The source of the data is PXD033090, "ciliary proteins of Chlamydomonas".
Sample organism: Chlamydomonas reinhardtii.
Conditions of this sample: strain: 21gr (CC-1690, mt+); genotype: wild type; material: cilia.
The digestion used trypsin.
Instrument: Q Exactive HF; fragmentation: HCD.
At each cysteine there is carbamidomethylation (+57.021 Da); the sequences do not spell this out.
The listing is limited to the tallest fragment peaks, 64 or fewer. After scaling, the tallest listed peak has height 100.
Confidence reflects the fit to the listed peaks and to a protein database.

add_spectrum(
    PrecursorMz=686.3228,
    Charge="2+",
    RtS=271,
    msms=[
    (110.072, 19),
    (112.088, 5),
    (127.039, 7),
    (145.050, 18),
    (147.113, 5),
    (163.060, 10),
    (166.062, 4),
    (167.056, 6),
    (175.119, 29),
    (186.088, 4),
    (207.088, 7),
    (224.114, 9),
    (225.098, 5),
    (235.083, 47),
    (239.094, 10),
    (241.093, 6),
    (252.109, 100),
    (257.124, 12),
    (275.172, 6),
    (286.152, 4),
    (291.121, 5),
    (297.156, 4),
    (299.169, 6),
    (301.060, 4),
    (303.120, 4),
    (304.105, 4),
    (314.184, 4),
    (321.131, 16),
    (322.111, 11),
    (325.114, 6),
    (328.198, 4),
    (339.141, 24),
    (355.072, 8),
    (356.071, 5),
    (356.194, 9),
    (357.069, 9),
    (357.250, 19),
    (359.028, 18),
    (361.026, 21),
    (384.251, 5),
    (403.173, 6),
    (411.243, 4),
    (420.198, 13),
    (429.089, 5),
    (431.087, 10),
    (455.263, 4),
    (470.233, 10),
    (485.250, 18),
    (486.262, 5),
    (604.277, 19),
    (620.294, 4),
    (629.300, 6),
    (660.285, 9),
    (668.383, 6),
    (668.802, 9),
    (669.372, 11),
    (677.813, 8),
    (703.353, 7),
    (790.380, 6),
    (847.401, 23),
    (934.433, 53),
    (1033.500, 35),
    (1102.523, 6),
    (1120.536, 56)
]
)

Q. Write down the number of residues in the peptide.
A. The peptide has 16 residues.

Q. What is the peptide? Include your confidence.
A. NHSVSGSVGGGGGGSR
Confidence: 99%

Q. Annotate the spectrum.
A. 175.119 = y1, 604.277 = y8, 703.353 = y9, 790.380 = y10, 847.401 = y11, 934.433 = y12, 1033.500 = y13, 1120.536 = y14, 629.300 = y15^2, 252.109 = b2, 339.141 = b3, 1102.523 = y14-H2O, 620.294 = y15-H2O^2, 235.083 = b2-NH3, 321.131 = b3-H2O, 322.111 = b3-NH3, 420.198 = b4-H2O, 224.114 = a2, 677.813 = precursor-NH3^2, 207.088 = int. HS-H2O, 225.098 = int. HS, 110.072 = imm H, 112.088 = imm R-NH3

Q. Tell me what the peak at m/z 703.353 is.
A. That peak, m/z 703.353, is y9: the last 9 residues (VGGGGGGSR), charge 1+.

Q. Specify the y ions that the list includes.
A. y1, y8, y9, y10, y11, y12, y13, y14 and y15.